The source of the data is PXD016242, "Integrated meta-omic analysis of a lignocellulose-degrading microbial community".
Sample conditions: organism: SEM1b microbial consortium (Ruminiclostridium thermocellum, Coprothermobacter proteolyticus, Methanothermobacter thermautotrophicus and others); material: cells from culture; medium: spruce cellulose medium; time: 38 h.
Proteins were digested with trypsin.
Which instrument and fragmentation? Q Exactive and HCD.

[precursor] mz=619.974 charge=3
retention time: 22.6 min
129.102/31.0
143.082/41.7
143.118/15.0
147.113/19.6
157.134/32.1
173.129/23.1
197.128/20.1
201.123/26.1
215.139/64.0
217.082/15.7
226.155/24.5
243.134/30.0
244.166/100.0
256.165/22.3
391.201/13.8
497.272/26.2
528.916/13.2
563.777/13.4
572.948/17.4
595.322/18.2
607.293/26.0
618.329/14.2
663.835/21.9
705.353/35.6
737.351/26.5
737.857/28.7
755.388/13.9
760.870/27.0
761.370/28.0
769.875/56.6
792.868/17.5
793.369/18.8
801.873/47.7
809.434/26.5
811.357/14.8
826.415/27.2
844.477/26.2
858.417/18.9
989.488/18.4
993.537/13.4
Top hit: AAIEM(ox)LSHSFHNLM(ox)PK (99%)
PTMs: oxidation on M5 and oxidation on M14
Backbone bonds with an ion: 12 of 15
Source protein: Glucose-6-phosphate isomerase (pgi, A3DBX9)
Taxon: Acetivibrio thermocellus
Precursor neutral mass: 1856.900 Da
Peak identities: {"y1-H2O": 129.102, "b2": 143.082, "y1": 147.113, "LS-CO internal": 173.129, "LS internal": 201.123, "IE-CO internal": 215.139, "y2-H2O": 226.155, "IE internal": 243.134, "y2": 244.166, "b3": 256.165, "y3": 391.201, "y9^2": 563.777, "y10^2": 607.293, "y5": 618.329, "y11^2": 663.835, "y12-CH4SO^2": 705.353, "y12^2": 737.351, "y12^2+i": 737.857, "y6": 755.388, "y13-CH4SO^2": 769.875, "y13-H2O^2": 792.868, "y13-H2O^2+i": 793.369, "y13^2": 801.873, "y14-CH4SO^2": 826.415, "y14^2": 858.417, "y8": 989.488}